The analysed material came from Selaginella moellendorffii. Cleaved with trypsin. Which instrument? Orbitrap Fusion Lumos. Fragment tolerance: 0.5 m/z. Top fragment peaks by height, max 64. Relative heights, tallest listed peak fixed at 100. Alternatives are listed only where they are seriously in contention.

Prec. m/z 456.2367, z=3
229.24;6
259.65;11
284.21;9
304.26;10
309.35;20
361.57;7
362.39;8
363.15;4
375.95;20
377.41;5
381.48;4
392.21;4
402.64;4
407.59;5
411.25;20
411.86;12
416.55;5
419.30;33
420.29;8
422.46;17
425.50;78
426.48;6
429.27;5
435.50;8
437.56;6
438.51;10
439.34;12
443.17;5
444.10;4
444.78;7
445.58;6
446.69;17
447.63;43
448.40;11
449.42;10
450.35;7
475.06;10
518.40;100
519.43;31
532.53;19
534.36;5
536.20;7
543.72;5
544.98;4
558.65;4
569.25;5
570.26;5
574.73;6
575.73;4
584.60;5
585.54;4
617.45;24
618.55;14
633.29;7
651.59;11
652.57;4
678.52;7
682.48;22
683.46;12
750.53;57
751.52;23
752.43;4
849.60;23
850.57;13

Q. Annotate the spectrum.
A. y2 +ER at 304.26 | y3 +D at 419.30 | y4 +V at 518.40 | y5 +V at 617.45 | y5++ at 309.35 | b7 at 750.53 | b7++ at 375.95 | b8 +V at 849.60 | b8++ at 425.50 | b9++ +V at 475.06 | b10++ +D at 532.53 | y3 13C at 420.29 | y4 13C at 519.43 | b7 13C at 751.52 | b8 13C at 850.57

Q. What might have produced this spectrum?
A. VGHLEDVVVDER
Conf.: firm
Runners-up: none

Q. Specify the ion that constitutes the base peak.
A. The ion observed at m/z 518.40 is y4. It represents the last 4 residues (VDER), charge 1+.

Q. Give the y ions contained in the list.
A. y2, y3, y4 and y5.

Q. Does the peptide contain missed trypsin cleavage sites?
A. None.

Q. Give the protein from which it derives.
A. Glucosamine 6-phosphate N-acetyltransferase (SELMODRAFT_83262, D8R2G6), residues 66 to 77 (shared; other genes: 1).